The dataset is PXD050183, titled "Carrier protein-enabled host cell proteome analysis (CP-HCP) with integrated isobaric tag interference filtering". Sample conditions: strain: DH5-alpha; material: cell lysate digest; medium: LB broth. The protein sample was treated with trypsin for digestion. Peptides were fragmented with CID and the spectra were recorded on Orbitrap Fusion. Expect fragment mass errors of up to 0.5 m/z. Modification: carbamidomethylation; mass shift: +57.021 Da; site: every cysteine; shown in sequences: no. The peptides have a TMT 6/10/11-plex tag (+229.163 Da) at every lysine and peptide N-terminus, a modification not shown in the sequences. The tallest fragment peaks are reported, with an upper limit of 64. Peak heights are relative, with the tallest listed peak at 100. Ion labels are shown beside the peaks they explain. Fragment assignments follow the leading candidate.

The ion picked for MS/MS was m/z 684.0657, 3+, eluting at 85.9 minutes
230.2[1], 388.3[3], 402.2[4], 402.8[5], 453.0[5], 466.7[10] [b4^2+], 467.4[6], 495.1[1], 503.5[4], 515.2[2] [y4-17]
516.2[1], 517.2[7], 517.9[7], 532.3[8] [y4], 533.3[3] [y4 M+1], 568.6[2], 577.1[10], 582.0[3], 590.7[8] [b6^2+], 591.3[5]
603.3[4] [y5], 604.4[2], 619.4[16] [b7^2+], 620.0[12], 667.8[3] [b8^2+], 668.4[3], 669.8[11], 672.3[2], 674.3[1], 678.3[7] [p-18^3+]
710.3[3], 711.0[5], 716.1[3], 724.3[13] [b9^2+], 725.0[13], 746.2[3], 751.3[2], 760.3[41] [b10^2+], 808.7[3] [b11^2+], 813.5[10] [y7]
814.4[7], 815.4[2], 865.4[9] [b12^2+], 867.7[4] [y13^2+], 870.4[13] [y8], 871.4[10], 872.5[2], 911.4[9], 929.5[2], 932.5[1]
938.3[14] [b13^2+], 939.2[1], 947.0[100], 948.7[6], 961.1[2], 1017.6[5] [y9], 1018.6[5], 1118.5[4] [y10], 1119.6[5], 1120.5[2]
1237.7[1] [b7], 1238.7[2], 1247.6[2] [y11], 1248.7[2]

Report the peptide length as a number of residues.
A total of 14 residues.

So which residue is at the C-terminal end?
That is arginine (R).

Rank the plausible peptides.
SKEETFGPLAPLFR
Probability: 0.99

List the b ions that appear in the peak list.
b4, b6, b7, b8, b9, b10, b11, b12 and b13.

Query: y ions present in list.
y4, y5, y7, y8, y9, y10, y11 and y13.

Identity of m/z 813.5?
That's y7 at m/z 813.5, in other words the last 7 residues (PLAPLFR), charge 1+.

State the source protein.
Succinate-semialdehyde dehydrogenase [NADP(+)] GabD (gabD, P25526), residues 383 to 396.